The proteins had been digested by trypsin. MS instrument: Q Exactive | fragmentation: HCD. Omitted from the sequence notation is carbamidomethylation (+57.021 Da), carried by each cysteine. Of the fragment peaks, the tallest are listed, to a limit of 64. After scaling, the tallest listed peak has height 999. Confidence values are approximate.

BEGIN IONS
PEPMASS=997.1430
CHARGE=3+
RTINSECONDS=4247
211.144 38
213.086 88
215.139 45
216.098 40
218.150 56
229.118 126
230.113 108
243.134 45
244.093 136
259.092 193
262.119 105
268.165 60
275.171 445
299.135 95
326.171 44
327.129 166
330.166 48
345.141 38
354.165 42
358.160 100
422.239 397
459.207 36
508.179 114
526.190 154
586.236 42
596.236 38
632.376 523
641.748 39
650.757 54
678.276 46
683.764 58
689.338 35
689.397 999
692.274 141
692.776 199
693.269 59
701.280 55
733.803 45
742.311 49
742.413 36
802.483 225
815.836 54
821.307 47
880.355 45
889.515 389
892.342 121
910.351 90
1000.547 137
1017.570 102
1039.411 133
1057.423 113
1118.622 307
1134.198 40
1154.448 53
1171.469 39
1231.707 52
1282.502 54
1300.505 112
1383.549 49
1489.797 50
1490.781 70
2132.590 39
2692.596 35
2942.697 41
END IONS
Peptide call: EN[Deamidated]GHSPSEAFNETVEELTQSLGPLFGAK 0.70
Observed mass: 2988.407 Da
Annotation: 211.144 internal-PL, 215.139 internal-LT, 216.098 internal-QS, 218.150 y2, 229.118 internal-VE, 230.113 internal-TQ, 243.134 internal-EL, 244.093 internal-NE, 259.092 internal-EE, 262.119 internal-FN, 268.165 y5(2+), 275.171 y3, 327.129 internal-NET-H2O, 330.166 internal-ETV, 345.141 internal-NET, 358.160 internal-VEE, 422.239 y4, 459.207 internal-ETVE, 508.179 b5-H2O, 526.190 b5, 586.236 b11(2+), 632.376 y6, 641.748 b12-H2O(2+), 650.757 b12(2+), 689.397 y7, 701.280 b13(2+), 802.483 y8, 821.307 b8-H2O, 889.515 y9, 892.342 b9-H2O, 910.351 b9, 1000.547 y10-NH3, 1017.570 y10, 1039.411 b10-H2O, 1057.423 b10, 1118.622 y11, 1154.448 b11-NH3, 1171.469 b11, 1231.707 y12, 1282.502 b12-H2O, 1300.505 b12, 1383.549 b13-H2O, 1489.797 y14